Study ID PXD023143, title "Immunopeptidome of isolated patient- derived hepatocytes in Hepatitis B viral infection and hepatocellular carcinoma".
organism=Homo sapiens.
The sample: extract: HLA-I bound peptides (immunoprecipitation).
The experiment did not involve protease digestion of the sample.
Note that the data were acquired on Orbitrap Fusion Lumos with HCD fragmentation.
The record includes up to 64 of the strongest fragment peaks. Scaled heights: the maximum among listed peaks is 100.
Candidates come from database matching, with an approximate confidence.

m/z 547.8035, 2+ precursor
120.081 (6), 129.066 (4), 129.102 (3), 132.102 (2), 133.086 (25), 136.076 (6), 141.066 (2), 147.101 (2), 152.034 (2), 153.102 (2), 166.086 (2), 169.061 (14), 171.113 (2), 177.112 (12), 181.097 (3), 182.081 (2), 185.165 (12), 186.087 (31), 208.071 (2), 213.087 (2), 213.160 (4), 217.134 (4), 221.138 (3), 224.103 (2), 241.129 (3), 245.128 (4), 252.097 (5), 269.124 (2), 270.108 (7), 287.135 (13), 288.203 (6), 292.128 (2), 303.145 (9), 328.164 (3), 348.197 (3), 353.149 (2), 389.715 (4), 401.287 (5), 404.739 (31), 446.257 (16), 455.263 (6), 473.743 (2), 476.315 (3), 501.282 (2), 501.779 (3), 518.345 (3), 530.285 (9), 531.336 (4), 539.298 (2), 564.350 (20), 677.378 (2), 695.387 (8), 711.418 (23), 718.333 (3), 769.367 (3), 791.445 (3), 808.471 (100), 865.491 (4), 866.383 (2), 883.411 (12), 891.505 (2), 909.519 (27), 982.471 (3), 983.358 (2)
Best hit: GQTPFYIRI, probability 99%
PTMs: none; Calculated mass: 1093.5920 Da; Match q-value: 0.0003; Source protein: Large ribosomal subunit protein uL15m (MRPL15, Q9P015); Measured neutral mass: 1093.592 Da
Ions assigned: y1 132.10, y2 288.20, y3 401.29, y4 564.35, y5 711.42, y6 808.47, y6 2+ 404.74, y7 909.52, y7 2+ 455.26, b2 186.09, b3 287.14, y6-NH3 791.45, y7-H2O 891.51, y7-H2O 2+ 446.26, b2-NH3 169.06, b3-H2O 269.12, b3-NH3 270.11, b8-NH3 2+ 473.74, internal PF-CO 217.13, internal PF 245.13, internal PFYIR 677.38, immonium F 120.08, immonium Y 136.08